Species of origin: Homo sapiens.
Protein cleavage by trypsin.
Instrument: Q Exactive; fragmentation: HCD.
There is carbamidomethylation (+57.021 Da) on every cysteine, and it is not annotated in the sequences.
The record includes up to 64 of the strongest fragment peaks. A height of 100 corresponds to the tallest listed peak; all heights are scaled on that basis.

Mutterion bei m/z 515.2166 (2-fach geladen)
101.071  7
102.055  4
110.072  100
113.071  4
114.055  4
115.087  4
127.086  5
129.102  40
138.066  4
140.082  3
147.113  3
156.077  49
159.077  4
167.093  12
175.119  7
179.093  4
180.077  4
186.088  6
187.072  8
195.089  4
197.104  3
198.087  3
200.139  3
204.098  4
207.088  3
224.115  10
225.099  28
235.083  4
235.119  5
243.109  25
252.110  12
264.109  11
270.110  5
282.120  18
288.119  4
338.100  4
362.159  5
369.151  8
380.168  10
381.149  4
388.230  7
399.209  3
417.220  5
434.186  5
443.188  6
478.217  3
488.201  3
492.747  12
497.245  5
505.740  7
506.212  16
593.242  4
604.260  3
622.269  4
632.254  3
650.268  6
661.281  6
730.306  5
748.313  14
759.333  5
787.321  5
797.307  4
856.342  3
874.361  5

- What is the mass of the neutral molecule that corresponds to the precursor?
  1028.419 Da, which is the difference m/z − 1.00728 multiplied by 2.

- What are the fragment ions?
  156.077: y1; 243.109: y2; 380.168: y3; 604.260: y5; 661.281: y6; 748.313: y7; 443.188: y8 2+; 282.120: b3; 369.151: b4; 650.268: b7; 787.321: b8; 874.361: b9; 138.066: y1-H2O; 225.099: y2-H2O; 362.159: y3-H2O; 730.306: y7-H2O; 434.186: y8-H2O 2+; 264.109: b3-H2O; 632.254: b7-H2O; 856.342: b9-H2O; 622.269: a7; 759.333: a8; 506.212: p-H2O 2+; 167.093: internal GH-CO; 195.089: internal GH; 110.072: imm. H

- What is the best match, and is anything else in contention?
  SGHSGSHHSH, probability 99%

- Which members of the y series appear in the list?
  y1, y2, y3, y5, y6, y7 and y8.

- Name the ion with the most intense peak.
  Peak at m/z 110.072, assigned imm. H: the immonium ion of histidine.

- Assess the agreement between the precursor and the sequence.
  Using the theoretical m/z of 515.2159, one obtains an error of +1.4 ppm.

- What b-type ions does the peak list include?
  b3, b4, b7, b8 and b9.